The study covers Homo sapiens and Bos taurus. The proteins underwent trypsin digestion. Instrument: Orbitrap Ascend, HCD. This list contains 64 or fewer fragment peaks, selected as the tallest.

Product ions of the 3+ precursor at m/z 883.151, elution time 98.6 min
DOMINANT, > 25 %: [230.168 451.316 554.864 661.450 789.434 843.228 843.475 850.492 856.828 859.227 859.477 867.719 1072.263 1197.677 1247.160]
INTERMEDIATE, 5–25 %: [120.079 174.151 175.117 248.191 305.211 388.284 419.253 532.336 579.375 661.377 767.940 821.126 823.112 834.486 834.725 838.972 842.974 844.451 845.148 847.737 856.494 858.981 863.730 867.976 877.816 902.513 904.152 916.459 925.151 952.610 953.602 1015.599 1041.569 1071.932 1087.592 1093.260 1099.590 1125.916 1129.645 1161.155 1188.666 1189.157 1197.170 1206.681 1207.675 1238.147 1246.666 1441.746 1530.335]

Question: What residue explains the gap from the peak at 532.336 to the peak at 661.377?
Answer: Spacing 129.041 -> glutamate (E), residue mass 129.043.

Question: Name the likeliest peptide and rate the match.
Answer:
  [TMTpro]-NLEQILNGGES[Phospho]PK[TMTpro]QK[TMTpro], confident

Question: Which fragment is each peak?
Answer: 305.211 (whole tag) | 419.253 (b1) | 451.316 (y1) | 532.336 (b2) | 554.864 (y4++) | 579.375 (y2) | 661.377 (b3) | 767.940 (y9-H3PO4++) | 789.434 (b4) | 850.492 (p-H3PO4+++) | 902.513 (b5) | 1015.599 (b6) | 1129.645 (b7) | 1441.746 (b11-H3PO4)

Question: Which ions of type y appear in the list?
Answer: y1, y2 and y4.

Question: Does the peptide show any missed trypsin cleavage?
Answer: The count is 1, after K13.

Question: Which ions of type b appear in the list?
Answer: b1, b2, b3, b4, b5, b6 and b7.

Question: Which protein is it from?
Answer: Striatin-3 (STRN3, Q13033, Homo sapiens), residues 219 to 233; the same sequence is also encoded elsewhere (other genes: 1).